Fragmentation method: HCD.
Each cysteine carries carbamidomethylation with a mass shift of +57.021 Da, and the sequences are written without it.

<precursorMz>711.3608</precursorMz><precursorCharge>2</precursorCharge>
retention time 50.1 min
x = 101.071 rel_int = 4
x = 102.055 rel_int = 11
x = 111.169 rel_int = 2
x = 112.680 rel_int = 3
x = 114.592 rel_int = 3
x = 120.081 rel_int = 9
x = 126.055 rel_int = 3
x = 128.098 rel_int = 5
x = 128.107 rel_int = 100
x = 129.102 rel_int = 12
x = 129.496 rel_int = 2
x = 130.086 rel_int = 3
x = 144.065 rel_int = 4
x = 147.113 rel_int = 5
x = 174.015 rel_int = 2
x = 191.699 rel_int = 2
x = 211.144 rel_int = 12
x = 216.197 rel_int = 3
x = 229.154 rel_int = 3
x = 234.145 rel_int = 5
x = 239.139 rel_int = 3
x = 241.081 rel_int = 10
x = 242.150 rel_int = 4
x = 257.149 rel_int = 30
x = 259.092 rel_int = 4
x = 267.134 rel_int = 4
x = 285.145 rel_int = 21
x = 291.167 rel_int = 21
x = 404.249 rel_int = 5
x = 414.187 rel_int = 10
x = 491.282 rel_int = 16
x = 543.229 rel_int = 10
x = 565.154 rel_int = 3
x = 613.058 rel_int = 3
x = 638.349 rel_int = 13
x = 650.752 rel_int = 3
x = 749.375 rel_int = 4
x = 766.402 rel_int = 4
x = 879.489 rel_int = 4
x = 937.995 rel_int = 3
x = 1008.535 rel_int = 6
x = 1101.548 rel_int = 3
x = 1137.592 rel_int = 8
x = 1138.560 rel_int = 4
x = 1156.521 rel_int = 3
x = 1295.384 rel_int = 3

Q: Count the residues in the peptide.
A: Length: 12 residues.

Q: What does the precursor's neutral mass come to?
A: It is 1420.707 Da, since (m/z − 1.00728) × 2 gives that value.

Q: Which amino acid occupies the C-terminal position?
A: K, lysine.

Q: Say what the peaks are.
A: 147.113 is y1; 234.145 is y2; 291.167 is y3; 404.249 is y4; 491.282 is y5; 638.349 is y6; 766.402 is y7; 879.489 is y8; 1008.535 is y9; 285.145 is b2; 414.187 is b3; 543.229 is b4; 129.102 is y1-H2O; 130.086 is y1-NH3; 749.375 is y7-NH3; 267.134 is b2-H2O; 128.107 is a1; 257.149 is a2; 241.081 is internal EE-H2O; 242.150 is internal LQ; 259.092 is internal EE; 101.071 is Q immonium; 102.055 is E immonium; 120.081 is F immonium

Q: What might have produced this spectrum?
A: [Acetyl]-LEEELQFSLGSK
Conf.: 99%
Could also be: n/a

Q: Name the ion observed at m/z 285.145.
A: At m/z 285.145 the ion is b2, which denotes the first 2 residues (LE), charge 1+.